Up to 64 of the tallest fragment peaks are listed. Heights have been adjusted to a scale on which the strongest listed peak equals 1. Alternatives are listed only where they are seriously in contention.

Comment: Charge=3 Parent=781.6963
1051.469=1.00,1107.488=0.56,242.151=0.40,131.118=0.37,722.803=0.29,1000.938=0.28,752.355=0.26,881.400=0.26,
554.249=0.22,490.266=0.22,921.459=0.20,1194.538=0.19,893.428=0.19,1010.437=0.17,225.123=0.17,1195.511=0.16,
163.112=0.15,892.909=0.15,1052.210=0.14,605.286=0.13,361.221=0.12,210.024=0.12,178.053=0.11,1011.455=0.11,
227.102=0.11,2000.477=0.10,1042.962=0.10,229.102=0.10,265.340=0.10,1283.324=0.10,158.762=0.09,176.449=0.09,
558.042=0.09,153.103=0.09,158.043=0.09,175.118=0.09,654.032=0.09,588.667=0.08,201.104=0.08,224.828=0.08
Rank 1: LQTTDNLLPMSPEEFDEVSR plus a sodium ion in place of a proton (+21.982 Da), site not determined
How sure: 0.90
From protein: Signal transducer and activator of transcription 1-alpha/beta (STAT1, P42224)
Taxon: Homo sapiens
Precursor neutral mass: 2342.067 Da
Annotated peaks:
mz,ion
175.118,y1
361.221,y3
490.266,y4
605.286,y5
752.355,y6
881.400,y7
1010.437,y8
1107.488,y9
554.249,y9(2+)
1194.538,y10
1000.938,y17(2+)
1051.469,y18(2+)
242.151,b2
921.459,b8
1042.962,y18-NH3(2+)
225.123,b2-NH3
201.104,internal PM-CO
227.102,internal PE
229.102,internal PM

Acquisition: Peptides were generated by digestion with trypsin. These are HCD spectra acquired on Q Exactive.